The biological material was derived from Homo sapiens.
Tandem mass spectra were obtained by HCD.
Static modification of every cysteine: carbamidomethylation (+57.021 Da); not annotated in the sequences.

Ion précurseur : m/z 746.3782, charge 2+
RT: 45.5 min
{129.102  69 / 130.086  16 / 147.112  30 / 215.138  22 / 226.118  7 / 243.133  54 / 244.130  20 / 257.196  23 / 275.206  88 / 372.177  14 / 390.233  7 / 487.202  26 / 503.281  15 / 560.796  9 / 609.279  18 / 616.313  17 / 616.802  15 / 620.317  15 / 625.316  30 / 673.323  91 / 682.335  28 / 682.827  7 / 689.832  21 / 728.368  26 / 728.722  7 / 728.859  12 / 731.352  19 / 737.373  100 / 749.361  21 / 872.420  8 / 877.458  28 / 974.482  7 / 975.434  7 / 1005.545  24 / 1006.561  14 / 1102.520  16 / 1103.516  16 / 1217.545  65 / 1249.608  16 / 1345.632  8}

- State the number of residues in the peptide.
  It contains 12 residues.

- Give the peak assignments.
  y1-H2O	129.102
y1-NH3	130.086
y1	147.112
a2	215.138
b2	243.133
internal DK	244.130
y2-H2O	257.196
y2	275.206
b3	372.177
y3	390.233
b4	487.202
y8++	503.281
y9++	560.796
b10++	609.279
y10-H2O++	616.313
y10-NH3++	616.802
y5	620.317
y10++	625.316
b11++	673.323
y11++	689.832
y6-H2O	731.352
precursor-H2O++	737.373
y6	749.361
b7	872.420
y7	877.458
y8	1005.545
b9	1102.520
b9 isotope	1103.516
b10	1217.545
y10	1249.608
b11	1345.632

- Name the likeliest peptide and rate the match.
  IEEDKKETEDKK, almost certain